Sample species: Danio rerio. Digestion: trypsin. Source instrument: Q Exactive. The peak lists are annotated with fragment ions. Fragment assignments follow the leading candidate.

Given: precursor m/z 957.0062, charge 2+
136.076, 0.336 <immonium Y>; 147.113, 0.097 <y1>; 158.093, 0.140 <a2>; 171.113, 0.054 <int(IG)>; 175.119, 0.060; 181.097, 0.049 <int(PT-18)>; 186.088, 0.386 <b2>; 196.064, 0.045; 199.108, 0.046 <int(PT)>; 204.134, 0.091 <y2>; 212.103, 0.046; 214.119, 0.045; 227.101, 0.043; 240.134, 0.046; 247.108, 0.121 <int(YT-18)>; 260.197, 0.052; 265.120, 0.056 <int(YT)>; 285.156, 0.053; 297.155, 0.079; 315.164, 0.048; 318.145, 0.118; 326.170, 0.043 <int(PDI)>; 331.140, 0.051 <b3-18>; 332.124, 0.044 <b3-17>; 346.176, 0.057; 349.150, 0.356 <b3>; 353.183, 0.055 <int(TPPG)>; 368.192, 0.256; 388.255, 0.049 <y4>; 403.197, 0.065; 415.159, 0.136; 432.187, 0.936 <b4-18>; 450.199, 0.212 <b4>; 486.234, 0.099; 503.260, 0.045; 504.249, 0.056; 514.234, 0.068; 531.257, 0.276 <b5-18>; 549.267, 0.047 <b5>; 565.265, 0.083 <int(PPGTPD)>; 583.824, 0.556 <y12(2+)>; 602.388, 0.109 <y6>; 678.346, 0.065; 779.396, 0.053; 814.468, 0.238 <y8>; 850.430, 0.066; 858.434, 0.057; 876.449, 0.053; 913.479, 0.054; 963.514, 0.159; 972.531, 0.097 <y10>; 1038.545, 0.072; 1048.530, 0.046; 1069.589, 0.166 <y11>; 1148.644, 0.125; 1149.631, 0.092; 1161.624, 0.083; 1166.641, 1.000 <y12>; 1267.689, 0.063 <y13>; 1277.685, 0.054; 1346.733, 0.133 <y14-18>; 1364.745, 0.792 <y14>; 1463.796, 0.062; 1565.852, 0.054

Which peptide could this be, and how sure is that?
NAYTVPTPPGTPDITAIGK
Reliability: 99%
Also possible: n/a

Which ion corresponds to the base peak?
m/z 1166.641 represents y12, namely the last 12 residues (PPGTPDITAIGK), charge 1+.

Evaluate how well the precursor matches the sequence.
m/z calculated: 957.0044. Resulting error: +1.9 ppm.